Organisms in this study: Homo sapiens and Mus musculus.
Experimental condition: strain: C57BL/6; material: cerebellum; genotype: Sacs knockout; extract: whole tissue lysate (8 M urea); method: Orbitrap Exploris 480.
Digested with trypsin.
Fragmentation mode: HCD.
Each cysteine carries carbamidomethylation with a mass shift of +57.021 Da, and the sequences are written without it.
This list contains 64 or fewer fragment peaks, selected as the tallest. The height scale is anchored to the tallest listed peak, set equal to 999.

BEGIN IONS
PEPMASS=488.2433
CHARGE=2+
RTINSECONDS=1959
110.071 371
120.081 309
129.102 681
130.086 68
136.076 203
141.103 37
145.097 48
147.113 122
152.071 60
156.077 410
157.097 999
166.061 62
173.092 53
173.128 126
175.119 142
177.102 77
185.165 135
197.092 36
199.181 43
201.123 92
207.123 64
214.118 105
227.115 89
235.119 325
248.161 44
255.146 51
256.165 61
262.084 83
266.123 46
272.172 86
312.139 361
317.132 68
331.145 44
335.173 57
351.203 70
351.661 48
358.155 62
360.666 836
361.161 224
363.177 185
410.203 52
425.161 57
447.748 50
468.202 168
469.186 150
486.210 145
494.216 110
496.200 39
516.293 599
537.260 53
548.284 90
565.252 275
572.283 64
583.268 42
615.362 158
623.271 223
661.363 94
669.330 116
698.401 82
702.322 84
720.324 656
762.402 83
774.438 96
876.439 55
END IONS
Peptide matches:
1. (carb)-LVPHQMAH (90%)
PTMs: carbamylation on the N-terminus | Share of listed intensity explained: 60% | Bonds covered: 7 of 7 | Stretches of unproven order: none
Ion assignments:
| m/z | ion |
|---|---|
| 156.077 | y1 |
| 227.115 | y2 |
| 358.155 | y3 |
| 486.210 | y4 |
| 623.271 | y5 |
| 312.139 | y5^2 |
| 720.324 | y6 |
| 360.666 | y6^2 |
| 410.203 | y7^2 |
| 157.097 | b1 |
| 256.165 | b2 |
| 468.202 | y4-H2O |
| 469.186 | y4-NH3 |
| 129.102 | a1 |
| 207.123 | int PH-CO |
| 235.119 | int PH |
| 266.123 | int HQ |
| 331.145 | int QMA |
| 363.177 | int PHQ |
| 494.216 | int PHQM |
| 565.252 | int PHQMA |
| 110.071 | imm H |